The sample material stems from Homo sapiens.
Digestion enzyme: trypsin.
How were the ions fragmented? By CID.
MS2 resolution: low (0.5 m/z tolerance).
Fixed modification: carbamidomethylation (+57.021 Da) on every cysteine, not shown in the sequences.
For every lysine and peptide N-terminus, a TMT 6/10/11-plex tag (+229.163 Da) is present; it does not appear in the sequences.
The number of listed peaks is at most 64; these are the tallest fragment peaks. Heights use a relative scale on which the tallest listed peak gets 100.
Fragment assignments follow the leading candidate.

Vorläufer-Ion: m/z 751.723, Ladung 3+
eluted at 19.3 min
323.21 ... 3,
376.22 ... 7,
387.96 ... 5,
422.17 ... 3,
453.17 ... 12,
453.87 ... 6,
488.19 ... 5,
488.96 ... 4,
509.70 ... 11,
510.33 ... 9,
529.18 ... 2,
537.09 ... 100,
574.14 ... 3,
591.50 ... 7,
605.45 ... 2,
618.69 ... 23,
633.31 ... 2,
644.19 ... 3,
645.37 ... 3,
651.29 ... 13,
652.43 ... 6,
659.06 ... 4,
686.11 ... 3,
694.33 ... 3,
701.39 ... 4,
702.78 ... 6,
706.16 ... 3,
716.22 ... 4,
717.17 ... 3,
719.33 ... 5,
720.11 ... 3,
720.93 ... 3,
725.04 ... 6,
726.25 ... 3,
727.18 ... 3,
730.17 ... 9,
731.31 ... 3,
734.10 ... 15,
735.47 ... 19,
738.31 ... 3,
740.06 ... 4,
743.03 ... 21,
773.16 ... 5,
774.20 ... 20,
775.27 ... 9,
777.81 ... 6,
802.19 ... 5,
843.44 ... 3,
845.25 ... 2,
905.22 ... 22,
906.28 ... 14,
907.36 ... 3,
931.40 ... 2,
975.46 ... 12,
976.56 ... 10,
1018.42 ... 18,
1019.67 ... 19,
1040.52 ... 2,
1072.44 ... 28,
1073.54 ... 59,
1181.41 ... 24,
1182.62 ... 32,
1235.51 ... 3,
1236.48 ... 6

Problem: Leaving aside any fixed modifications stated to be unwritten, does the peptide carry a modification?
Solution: No reportable modification.

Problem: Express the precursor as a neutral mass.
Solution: Result 2252.147 Da; calc: (m/z − 1.00728) × 3.

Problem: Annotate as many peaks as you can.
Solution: 651.29: y5 | 975.46: y8 +PQV | 1072.44: y9 +P | 1235.51: y10 +Y | 618.69: y10²⁺ | 574.14: b3 +DTQ | 645.37: b4 +A | 774.20: b5 +E | 905.22: b6 +M | 453.17: b6²⁺ | 1018.42: b7 +I | 509.70: b7²⁺ | 1181.41: b8 +Y | 633.31: y5-H2O | 537.09: y9²⁺ or y13³⁺ | 652.43: y5 M+1 | 775.27: b5 M+1 | 906.28: b6 M+1

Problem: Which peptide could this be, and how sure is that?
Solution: DTQAEMIYPPQVPEHLR [0.99]

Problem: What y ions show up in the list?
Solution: y5, y8, y9 and y10.

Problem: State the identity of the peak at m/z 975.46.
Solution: What appears at m/z 975.46 is y8, namely the last 8 residues (PQVPEHLR), charge 1+.

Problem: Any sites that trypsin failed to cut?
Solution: No.

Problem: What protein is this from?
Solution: Prostaglandin G/H synthase 2 (PTGS2, P35354), residues 254 to 270.